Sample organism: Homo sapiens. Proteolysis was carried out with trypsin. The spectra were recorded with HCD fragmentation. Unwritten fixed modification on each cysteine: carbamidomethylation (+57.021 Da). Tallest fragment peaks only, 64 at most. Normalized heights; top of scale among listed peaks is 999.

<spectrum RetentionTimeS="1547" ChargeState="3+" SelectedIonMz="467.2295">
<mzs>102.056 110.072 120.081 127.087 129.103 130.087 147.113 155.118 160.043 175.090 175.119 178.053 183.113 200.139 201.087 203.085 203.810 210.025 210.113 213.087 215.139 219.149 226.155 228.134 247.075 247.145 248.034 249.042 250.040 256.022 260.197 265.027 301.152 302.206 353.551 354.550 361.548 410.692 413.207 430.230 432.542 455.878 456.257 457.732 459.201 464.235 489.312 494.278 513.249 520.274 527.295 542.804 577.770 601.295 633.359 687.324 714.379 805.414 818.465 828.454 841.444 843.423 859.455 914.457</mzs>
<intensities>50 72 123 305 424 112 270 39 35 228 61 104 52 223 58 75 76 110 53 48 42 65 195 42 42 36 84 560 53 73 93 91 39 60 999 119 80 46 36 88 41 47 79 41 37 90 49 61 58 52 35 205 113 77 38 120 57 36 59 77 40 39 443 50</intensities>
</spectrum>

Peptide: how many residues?
A total of 12 residues.

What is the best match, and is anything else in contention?
NLEEAELHSTEK
P(correct): 99%
Could also be: none

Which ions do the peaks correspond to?
147.113	y1 +K
464.235	y4 +STE
601.295	y5 +H
301.152	y5++
714.379	y6 +L
843.423	y7 +E
914.457	y8 +A
457.732	y8++
228.134	b2 +NL
129.103	y1-H2O
130.087	y1-NH3
413.207	y7-H2O++
513.249	y9-H2O++
577.770	y10-H2O++
200.139	a2
102.056	imm. E
110.072	imm. H

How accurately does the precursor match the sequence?
The theoretical m/z is 467.2282, which gives an error of +2.8 ppm.

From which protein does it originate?
RecQ-like DNA helicase BLM (BLM, P54132), residues 274 to 285.

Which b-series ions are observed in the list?
b2.

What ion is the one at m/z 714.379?
m/z 714.379 is y6: the last 6 residues (LHSTEK), charge 1+.